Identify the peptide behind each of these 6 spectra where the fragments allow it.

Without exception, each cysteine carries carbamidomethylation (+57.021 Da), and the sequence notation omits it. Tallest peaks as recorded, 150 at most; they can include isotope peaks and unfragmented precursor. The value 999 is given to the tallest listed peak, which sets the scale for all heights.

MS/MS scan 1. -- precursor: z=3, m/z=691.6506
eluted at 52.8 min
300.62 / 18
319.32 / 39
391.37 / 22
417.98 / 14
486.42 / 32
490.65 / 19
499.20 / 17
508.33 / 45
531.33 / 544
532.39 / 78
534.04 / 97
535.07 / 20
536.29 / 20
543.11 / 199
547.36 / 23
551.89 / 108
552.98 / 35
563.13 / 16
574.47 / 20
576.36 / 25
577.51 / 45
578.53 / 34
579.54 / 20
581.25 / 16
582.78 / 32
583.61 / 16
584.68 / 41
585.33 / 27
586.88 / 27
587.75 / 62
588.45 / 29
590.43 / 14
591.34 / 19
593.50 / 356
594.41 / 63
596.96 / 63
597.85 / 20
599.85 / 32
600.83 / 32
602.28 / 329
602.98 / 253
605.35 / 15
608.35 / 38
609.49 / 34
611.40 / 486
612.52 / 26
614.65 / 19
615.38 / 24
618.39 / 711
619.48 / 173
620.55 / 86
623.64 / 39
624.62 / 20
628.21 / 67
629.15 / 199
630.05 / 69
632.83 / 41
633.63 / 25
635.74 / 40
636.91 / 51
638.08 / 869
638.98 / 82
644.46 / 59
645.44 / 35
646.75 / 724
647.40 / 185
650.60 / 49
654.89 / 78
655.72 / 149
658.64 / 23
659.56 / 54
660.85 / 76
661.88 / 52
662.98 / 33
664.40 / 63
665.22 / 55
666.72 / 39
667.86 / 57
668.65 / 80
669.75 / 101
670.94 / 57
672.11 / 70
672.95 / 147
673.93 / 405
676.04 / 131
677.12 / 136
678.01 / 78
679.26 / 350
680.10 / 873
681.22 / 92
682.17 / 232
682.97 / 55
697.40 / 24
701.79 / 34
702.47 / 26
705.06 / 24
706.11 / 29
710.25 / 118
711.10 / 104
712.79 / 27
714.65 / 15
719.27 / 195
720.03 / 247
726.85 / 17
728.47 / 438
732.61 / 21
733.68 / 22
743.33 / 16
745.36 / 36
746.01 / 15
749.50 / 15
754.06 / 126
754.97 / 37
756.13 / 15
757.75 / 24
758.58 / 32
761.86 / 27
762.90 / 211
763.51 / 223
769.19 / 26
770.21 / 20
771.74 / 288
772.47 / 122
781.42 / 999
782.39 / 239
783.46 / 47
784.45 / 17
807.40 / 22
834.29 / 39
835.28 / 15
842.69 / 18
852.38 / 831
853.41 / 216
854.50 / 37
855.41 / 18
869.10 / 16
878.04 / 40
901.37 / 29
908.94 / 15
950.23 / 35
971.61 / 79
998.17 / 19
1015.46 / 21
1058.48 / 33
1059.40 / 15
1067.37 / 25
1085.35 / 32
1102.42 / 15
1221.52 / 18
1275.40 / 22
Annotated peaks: no assignments
What it could be: not identified

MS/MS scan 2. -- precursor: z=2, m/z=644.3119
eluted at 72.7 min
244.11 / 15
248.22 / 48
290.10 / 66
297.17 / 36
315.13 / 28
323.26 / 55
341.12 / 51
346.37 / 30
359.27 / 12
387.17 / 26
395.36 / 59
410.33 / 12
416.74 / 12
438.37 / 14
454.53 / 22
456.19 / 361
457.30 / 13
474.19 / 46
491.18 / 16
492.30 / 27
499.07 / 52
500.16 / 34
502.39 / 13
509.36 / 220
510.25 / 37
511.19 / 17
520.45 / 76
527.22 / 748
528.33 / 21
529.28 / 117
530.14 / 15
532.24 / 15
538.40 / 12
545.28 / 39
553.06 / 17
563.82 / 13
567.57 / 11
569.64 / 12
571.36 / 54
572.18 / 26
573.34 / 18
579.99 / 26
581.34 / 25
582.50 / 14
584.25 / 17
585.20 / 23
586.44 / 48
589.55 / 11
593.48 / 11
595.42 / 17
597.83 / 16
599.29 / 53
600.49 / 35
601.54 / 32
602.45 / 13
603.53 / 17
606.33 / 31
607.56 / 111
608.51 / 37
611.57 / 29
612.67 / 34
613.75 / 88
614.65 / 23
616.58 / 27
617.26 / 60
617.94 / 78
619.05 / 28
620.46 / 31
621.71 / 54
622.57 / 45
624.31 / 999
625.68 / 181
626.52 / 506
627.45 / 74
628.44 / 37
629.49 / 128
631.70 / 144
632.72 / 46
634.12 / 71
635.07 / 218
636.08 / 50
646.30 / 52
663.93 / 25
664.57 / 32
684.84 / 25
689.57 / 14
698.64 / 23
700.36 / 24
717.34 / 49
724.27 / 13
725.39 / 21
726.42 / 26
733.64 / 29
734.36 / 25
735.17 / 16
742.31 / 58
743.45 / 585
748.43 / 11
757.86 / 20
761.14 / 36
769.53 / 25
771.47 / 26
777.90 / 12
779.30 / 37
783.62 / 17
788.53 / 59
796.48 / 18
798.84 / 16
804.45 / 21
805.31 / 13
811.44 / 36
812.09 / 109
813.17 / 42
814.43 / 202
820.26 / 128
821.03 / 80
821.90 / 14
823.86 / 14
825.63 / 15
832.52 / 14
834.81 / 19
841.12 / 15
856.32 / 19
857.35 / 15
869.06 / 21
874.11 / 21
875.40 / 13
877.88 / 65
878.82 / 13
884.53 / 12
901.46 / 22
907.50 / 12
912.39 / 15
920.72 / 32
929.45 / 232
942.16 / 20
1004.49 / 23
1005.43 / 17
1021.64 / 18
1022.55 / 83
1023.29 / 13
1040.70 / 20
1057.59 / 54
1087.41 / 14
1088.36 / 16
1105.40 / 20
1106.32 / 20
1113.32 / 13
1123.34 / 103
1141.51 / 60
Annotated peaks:
| m/z | ion |
|---|---|
| 743.45 | y6 |
| 814.43 | y7 +A |
| 929.45 | y8 +D |
| 1057.59 | y9 +Q |
| 529.28 | y9^2+ |
| 474.19 | b4 |
| 545.28 | b5 +A |
| 725.39 | y6-H2O |
| 726.42 | y6-NH3 |
| 341.12 | b3-H2O |
| 456.19 | b4-H2O |
| 527.22 | b5-H2O |
| 635.07 | p-H2O^2+ |
| 457.30 | b4-H2O isotope |
What it could be:
1. ETQDALDNFTK[Label:13C(6)] [99%]
Monoisotopic mass: 1286.6086 Da
Taxon: Saccharomyces cerevisiae
Order taken from the database: E1-T2, L6-K11

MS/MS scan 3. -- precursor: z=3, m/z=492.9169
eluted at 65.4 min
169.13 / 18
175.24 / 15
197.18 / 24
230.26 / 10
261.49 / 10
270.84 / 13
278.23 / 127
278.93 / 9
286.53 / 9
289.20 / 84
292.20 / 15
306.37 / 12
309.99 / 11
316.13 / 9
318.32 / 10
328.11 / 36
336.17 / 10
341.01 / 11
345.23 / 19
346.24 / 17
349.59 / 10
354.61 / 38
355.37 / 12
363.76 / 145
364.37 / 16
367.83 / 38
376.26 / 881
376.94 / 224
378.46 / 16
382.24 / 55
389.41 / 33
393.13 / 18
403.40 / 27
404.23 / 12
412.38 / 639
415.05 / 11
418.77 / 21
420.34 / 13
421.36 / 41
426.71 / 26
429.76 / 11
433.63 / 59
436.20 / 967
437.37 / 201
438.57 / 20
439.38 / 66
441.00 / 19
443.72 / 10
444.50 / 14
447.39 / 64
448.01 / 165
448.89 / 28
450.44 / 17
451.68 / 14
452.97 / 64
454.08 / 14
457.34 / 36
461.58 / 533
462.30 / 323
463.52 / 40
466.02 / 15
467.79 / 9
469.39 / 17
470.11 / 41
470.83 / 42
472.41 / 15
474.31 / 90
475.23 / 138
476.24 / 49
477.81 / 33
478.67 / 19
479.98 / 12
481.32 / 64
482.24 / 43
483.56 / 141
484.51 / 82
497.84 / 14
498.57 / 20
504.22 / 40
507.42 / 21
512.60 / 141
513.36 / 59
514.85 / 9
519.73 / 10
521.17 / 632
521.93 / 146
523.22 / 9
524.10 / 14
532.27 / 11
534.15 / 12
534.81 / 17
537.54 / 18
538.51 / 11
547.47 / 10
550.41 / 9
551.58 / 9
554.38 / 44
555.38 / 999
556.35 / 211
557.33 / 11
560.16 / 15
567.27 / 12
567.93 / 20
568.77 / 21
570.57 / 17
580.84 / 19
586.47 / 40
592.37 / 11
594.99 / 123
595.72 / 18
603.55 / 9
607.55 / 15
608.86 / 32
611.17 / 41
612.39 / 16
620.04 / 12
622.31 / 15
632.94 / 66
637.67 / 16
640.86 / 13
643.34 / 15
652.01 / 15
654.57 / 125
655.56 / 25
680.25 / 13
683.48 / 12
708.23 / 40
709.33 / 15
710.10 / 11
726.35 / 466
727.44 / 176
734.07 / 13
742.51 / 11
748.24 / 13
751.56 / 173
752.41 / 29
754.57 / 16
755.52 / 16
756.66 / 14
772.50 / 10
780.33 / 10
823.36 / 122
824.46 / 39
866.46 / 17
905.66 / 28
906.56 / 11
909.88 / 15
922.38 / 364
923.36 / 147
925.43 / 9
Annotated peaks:
| m/z | ion |
|---|---|
| 555.38 | y4 |
| 654.57 | y5 +V |
| 751.56 | y6 +P |
| 376.26 | y6^2+ |
| 382.24 | b3 +HIM |
| 726.35 | b6 +DND |
| 363.76 | b6^2+ |
| 823.36 | b7 +P |
| 412.38 | b7^2+ |
| 922.38 | b8 +V |
| 461.58 | b8^2+ |
| 278.23 | y2-NH3 or y4^2+ |
| 556.35 | y4 isotope |
| 655.56 | y5 isotope |
| 727.44 | b6 isotope |
| 752.41 | y6 isotope |
| 824.46 | b7 isotope |
| 923.36 | b8 isotope |
What it could be:
1. HIMDNDPVLFNR[Label:13C(6)] [65%]

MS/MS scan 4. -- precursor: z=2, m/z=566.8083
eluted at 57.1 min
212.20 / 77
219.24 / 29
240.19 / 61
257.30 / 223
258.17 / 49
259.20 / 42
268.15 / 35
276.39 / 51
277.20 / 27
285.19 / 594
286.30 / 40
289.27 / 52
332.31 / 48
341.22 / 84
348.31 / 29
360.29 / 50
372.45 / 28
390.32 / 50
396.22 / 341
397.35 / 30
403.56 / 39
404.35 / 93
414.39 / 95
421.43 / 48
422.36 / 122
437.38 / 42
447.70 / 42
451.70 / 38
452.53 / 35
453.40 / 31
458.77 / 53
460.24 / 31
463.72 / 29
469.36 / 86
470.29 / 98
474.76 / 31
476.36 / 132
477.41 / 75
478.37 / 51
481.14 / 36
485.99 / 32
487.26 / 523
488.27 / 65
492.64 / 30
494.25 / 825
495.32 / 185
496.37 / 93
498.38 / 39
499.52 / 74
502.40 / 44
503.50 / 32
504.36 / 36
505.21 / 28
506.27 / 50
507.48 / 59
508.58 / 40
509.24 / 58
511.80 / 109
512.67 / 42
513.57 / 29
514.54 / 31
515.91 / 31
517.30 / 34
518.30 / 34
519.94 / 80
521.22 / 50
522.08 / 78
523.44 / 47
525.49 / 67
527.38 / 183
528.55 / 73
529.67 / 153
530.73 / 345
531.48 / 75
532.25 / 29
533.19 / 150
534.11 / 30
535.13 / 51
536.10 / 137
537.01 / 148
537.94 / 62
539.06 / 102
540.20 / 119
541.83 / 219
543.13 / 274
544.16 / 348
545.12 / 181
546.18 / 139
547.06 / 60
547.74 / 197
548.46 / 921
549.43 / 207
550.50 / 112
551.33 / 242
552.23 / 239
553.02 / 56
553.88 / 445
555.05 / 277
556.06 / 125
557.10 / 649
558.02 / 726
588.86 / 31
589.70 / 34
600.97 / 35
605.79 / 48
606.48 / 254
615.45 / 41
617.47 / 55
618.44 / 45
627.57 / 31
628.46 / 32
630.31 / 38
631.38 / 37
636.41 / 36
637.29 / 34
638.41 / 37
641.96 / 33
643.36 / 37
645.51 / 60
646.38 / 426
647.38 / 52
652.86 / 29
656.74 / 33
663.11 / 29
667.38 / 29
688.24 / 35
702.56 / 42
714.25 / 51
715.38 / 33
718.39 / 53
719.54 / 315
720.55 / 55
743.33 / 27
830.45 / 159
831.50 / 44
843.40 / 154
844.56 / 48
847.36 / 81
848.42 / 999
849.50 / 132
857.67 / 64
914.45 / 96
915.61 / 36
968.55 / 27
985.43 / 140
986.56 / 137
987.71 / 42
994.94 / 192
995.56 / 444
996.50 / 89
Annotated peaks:
| m/z | ion |
|---|---|
| 396.22 | y3 +NEK[Label:13C(6)] |
| 606.48 | y5 +LP |
| 719.54 | y6 +I |
| 848.42 | y7 +E |
| 995.56 | y8 +F |
| 285.19 | b2 +HF |
| 527.38 | b4 +EI |
| 509.24 | b4-H2O |
| 558.02 | p-H2O^2+ |
| 397.35 | y3 isotope |
| 528.55 | b4 isotope |
| 720.55 | y6 isotope |
| 849.50 | y7 isotope |
| 996.50 | y8 isotope |
What it could be:
1. HFEILPNEK[Label:13C(6)] [98%]
Monoisotopic mass: 1131.6020 Da
Taxon: Saccharomyces cerevisiae
Order taken from the database: L5-P6, N7-K9

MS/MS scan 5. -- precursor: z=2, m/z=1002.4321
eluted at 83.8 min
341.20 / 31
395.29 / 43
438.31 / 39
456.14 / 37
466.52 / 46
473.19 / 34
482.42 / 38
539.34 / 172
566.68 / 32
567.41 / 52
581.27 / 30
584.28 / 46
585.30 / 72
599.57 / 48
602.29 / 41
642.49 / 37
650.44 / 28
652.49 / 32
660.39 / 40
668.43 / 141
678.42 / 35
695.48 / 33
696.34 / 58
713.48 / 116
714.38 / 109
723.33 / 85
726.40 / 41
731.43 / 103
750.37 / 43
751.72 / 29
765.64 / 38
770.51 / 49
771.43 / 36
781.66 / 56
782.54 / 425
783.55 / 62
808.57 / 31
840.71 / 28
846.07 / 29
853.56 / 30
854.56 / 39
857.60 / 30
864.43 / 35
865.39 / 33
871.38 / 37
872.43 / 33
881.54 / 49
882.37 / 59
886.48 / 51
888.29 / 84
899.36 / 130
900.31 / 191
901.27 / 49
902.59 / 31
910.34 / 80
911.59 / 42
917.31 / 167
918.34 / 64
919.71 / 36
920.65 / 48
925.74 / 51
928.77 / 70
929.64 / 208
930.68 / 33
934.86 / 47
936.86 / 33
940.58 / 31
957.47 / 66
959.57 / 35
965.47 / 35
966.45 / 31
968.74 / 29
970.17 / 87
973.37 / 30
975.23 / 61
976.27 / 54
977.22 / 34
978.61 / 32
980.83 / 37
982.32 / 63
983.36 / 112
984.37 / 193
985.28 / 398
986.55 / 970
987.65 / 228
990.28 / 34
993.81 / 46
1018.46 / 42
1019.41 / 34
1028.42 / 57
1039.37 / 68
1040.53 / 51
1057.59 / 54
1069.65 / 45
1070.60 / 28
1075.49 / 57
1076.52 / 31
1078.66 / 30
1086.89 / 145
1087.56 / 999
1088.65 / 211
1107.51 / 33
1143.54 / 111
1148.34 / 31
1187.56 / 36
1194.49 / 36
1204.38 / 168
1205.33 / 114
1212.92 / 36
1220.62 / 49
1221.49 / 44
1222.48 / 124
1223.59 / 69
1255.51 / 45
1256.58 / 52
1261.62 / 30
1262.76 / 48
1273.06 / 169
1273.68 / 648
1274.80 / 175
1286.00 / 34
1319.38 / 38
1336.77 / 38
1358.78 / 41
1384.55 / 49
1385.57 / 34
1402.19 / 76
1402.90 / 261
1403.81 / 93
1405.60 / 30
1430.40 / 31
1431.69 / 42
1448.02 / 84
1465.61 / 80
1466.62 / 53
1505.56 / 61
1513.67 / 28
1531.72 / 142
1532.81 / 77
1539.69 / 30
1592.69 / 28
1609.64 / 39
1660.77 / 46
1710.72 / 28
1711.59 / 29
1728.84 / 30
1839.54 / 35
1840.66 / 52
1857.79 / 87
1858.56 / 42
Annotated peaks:
| m/z | ion |
|---|---|
| 395.29 | y3 +LEK[Label:13C(6)] |
| 482.42 | y4 +S |
| 539.34 | y5 +G |
| 668.43 | y6 +E |
| 782.54 | y7 +N |
| 929.64 | y8 +F |
| 986.55 | y9 +G |
| 1087.56 | y10 +T |
| 1273.68 | y11 +W |
| 1402.90 | y12 +E |
| 1531.72 | y13 +E |
| 1660.77 | y14 +E |
| 888.29 | y15^2+ +N |
| 473.19 | b5 |
| 602.29 | b6 +E |
| 731.43 | b7 +E |
| 917.31 | b8 +W |
| 1018.46 | b9 +T |
| 1075.49 | b10 +G |
| 1222.48 | b11 +F |
| 1465.61 | b13 +NE |
| 1609.64 | b15 +GS |
| 650.44 | y6-H2O |
| 1069.65 | y10-H2O |
| 456.14 | b5-NH3 |
| 584.28 | b6-H2O |
| 585.30 | b6-NH3 |
| 899.36 | b8-H2O |
| 900.31 | b8-NH3 |
| 1505.56 | b14-NH3 |
| 1592.69 | b15-NH3 |
| 783.55 | y7 isotope |
| 901.27 | b8-NH3 isotope |
| 918.34 | b8 isotope |
| 930.68 | y8 isotope |
| 987.65 | y9 isotope |
| 1019.41 | b9 isotope |
| 1076.52 | b10 isotope |
| 1088.65 | y10 isotope |
| 1223.59 | b11 isotope |
| 1274.80 | y11 isotope |
| 1403.81 | y12 isotope |
| 1466.62 | b13 isotope |
| 1532.81 | y13 isotope |
What it could be:
1. GGDNEEEWTGFNEGSLEK[Label:13C(6)] [99%]
Monoisotopic mass: 2002.8488 Da
Taxon: Saccharomyces cerevisiae
Order taken from the database: G1-D3, L16-K18

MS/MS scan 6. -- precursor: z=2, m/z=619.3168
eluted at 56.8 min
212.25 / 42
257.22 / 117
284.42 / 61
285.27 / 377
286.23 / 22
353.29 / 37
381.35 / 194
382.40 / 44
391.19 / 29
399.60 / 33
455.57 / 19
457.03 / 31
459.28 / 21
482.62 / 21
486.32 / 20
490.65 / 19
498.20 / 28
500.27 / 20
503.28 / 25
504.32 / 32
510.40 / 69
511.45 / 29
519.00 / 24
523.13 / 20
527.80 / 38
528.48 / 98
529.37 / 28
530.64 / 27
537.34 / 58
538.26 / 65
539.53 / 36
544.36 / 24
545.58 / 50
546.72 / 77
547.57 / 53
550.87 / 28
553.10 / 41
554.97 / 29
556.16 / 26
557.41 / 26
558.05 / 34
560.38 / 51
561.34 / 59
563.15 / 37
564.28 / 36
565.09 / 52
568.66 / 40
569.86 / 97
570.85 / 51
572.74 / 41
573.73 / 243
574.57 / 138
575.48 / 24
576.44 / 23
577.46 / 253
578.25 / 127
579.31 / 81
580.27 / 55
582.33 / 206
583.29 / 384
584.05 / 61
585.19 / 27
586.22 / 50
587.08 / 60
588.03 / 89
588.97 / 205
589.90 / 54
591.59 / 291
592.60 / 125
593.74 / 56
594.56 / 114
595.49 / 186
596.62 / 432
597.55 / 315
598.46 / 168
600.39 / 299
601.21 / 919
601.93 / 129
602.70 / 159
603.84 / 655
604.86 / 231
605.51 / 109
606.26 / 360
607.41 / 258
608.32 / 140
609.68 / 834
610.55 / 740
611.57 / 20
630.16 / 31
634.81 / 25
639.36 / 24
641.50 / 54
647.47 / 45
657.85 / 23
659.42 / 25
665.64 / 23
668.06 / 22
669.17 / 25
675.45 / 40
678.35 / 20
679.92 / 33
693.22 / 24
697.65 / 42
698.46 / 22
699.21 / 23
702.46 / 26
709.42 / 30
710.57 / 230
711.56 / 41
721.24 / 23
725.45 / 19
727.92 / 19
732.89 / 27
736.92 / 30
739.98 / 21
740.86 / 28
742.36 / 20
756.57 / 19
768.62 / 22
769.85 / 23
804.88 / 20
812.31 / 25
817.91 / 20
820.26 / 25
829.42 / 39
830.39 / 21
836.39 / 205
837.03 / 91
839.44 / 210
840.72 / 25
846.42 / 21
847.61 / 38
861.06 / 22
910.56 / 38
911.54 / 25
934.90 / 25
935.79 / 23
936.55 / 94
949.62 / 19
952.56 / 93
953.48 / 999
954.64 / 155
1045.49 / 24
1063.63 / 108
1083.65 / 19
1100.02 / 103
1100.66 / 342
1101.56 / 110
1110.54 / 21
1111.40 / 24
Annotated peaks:
| m/z | ion |
|---|---|
| 710.57 | y6 |
| 839.44 | y7 +E |
| 953.48 | y8 +N |
| 1100.66 | y9 +F |
| 285.27 | b2 +HF |
| 528.48 | b4 +NE |
| 641.50 | b5 +L |
| 936.55 | y8-NH3 |
| 381.35 | b3-H2O |
| 257.22 | a2 |
| 529.37 | b4 isotope |
| 711.56 | y6 isotope |
| 954.64 | y8 isotope |
| 1101.56 | y9 isotope |
What it could be:
1. HFNELSLTDR[Label:13C(6)] [99%]
Monoisotopic mass: 1236.6194 Da
Taxon: Saccharomyces cerevisiae
Order taken from the database: S6-R10

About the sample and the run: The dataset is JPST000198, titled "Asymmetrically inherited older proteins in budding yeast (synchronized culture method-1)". Source organism: Saccharomyces cerevisiae. The study looks for older proteins that are asymmetrically kept by budding yeast mother cells during division. Cells were synchronized in G1 with alpha-factor mating pheromone, then grown through one cycle while newly made proteins were labelled with a stable isotope amino acid. Mother and daughter cells were then separated and analysed in three datasets, each split into fractions. Digestion: trypsin. The measurements were made on LTQ Orbitrap. Fragment tolerance: 0.5 m/z.